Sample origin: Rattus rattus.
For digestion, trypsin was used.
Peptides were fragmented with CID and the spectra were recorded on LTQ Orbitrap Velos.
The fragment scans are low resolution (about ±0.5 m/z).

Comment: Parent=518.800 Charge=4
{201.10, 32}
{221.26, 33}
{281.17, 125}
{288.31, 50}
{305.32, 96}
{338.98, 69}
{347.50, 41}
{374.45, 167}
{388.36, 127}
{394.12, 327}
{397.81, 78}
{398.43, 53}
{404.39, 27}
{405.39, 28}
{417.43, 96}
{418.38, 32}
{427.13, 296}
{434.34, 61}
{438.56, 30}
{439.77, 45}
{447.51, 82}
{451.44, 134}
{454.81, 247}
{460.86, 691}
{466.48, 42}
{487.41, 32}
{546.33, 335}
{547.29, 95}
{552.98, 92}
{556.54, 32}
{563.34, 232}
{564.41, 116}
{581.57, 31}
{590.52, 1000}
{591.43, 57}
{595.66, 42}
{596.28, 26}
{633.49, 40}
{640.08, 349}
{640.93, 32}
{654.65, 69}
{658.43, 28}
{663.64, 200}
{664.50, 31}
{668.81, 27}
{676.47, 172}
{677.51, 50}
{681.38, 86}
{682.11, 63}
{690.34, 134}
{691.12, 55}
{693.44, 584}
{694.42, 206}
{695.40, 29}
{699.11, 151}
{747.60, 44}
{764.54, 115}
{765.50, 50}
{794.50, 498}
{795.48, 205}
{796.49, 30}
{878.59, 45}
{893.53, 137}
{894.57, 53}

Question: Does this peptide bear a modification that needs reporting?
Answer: Yes, the peptide carries an iTRAQ 8-plex tag on the N-terminus and an iTRAQ 8-plex tag on K5.

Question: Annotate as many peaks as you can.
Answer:
ion	m/z
y_2 +LR	288.31
y_3 +E	417.43
y_4 +E	546.33
y_5 +F	693.44
y_6 +T	794.50
y_6^2	397.81
y_7 +V	893.53
y_7^2	447.51
y_8^2 +K[iTRAQ8plex]	663.64
y_9^2 +A	699.11
b_1 +[iTRAQ8plex]-E	434.34
b_2 +E	563.34
b_3 +I	676.47
b_4^2 +A	374.45
b_5^2 +K[iTRAQ8plex]	590.52
b_6^2 +V	640.08
b_3-18	658.43
y_3 M+1	418.38
y_4 M+1	547.29
b_2 M+1	564.41
b_3 M+1	677.51
y_5 M+1	694.42
y_6 M+1	795.48
y_7 M+1	894.57

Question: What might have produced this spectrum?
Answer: [iTRAQ8plex]-EEIAK[iTRAQ8plex]VTFEELR
Conf.: almost certain
Could also be: none